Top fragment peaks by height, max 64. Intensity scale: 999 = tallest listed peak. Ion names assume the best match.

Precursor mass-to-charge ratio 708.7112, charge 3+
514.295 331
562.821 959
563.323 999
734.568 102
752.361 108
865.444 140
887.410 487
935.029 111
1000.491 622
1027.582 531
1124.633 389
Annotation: 1027.582 y8 | 514.295 y8^2+ | 1124.633 y9 +P | 562.821 y9^2+ | 887.410 b8 | 1000.491 b9 +I | 752.361 internal-PPEIWE | 563.323 y9^2+ 13C
Top candidate: KKDDDDLGIPPEIWELLK (low, 60%)

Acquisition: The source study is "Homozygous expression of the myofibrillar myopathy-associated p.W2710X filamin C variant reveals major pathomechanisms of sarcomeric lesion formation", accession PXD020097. Sample origin: Mus musculus. Sample details: material: soleus muscle fiber sarcoplasm, laser-microdissected; extract: tryptic digest. For digestion, trypsin was used. The mass spectrometer used for acquisition was Q Exactive.